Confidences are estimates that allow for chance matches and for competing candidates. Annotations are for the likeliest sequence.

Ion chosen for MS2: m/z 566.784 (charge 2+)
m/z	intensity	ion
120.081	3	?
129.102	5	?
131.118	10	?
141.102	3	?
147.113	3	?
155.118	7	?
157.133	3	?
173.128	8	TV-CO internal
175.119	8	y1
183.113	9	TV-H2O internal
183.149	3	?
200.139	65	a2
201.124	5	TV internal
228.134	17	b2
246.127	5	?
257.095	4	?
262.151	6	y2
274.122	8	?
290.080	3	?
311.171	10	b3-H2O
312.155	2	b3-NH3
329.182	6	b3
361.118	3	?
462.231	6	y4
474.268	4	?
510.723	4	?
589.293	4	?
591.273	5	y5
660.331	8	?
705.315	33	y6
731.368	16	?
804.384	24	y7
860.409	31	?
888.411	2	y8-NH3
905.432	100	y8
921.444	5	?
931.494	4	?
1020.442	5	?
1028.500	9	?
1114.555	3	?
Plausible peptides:
1) NITVNEAQ[Deamidated]SR (prob. 98%)
Calculated mass: 1131.5520 Da; Intensity explained: 67%; Cleavages seen: 7 of 9; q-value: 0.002; Neutral mass: 1131.553 Da; Residues the ladder does not order: N1-I2, A7-Q8

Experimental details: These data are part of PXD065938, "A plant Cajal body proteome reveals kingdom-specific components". The origin of the sample is Nicotiana benthamiana. Sample conditions: material: leaf nuclear fractions and isolated Cajal bodies; extract: fluorescence-activated sorted nuclei and particles, crosslink reversed; method: label-free, Orbitrap Exploris 480, top20 HCD; pooled peak list. The protein sample was treated with trypsin for digestion. Multiply charged fragments may be listed at their singly charged m/z, since the data were charge-deconvoluted.